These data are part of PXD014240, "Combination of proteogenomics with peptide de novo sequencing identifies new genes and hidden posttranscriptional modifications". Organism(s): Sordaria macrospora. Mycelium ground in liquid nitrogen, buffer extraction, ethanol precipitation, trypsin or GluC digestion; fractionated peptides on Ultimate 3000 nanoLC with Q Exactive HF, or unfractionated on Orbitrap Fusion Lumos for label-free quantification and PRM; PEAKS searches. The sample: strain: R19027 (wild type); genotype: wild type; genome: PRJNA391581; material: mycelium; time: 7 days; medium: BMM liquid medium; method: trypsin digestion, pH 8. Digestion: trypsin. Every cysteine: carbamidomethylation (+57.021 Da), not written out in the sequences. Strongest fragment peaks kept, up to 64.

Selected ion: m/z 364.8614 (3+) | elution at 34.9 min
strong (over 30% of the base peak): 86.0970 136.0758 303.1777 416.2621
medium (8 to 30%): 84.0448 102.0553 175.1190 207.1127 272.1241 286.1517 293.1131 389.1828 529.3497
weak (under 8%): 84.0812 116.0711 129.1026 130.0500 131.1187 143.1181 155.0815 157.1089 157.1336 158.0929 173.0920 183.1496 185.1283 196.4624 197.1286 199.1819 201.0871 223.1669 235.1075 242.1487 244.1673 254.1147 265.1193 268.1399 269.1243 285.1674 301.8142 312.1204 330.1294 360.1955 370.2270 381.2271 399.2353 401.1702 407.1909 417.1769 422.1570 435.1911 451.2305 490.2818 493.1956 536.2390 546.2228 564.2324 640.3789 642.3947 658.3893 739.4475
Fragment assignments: E-H2O immonium 84.0448 | L/I immonium 86.0970 | a(1) 102.0553 | Y immonium 136.0758 | y(1)-H2O 157.1089 | y(1)-NH3 158.0929 | a(2) 173.0920 | y(1) 175.1190 | b(2) 201.0871 | int AY-CO 207.1127 | int AY 235.1075 | int IQ 242.1487 | b(3)-H2O 254.1147 | int YE-CO 265.1193 | b(3) 272.1241 | y(2)-H2O 285.1674 | y(2)-NH3 286.1517 | int YE 293.1131 | y(2) 303.1777 | y(3)-NH3 399.2353 | a(4) 407.1909 | y(3) 416.2621 | b(4)-H2O 417.1769 | b(4) 435.1911 | y(4) 529.3497 | a(5) 536.2390 | b(5)-H2O 546.2228 | b(5) 564.2324 | y(5)-H2O 640.3789 | y(5) 658.3893
Sequence: EAAYEIIQR (confidence 0.99)
Modifications: none; Chemical formula: C48H77N13O16; Theoretical neutral mass: 1091.5611 Da; Precursor mass error: +1.1 ppm